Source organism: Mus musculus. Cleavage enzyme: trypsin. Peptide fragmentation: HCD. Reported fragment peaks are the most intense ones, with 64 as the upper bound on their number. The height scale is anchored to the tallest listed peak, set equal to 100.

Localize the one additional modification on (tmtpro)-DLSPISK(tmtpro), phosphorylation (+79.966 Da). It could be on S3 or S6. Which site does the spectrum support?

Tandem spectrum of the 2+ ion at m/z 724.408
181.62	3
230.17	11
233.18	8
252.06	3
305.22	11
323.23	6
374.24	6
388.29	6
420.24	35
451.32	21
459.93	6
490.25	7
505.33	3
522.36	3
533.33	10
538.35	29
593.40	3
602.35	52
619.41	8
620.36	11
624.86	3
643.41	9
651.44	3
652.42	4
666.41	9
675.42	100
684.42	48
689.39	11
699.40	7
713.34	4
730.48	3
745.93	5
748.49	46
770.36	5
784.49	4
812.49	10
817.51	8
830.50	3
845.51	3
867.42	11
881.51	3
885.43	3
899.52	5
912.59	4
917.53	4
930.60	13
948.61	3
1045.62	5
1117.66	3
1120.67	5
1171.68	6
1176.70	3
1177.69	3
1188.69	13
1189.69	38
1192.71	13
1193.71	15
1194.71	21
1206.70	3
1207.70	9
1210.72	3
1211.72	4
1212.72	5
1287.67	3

Ion evidence (y2 at 538.35, y3 at 651.44 and y4 at 748.49) fits S3, not S6. (tmtpro)-DLS(ph)PISK(tmtpro), with S3 as the site.

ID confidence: very high
Peak annotations: 675.42 p-H3PO4++, 602.35 b3-H3PO4, 748.49 y4, 420.24 b1, 538.35 y2, 451.32 y1, 930.60 y6-H3PO4, 305.22 intact tag, 533.33 b2, 812.49 b5-H3PO4, 817.51 y5-H3PO4, 699.40 b4-H3PO4, 899.52 b6-H3PO4, 730.48 y4-H2O, 505.33 a2, 651.44 y3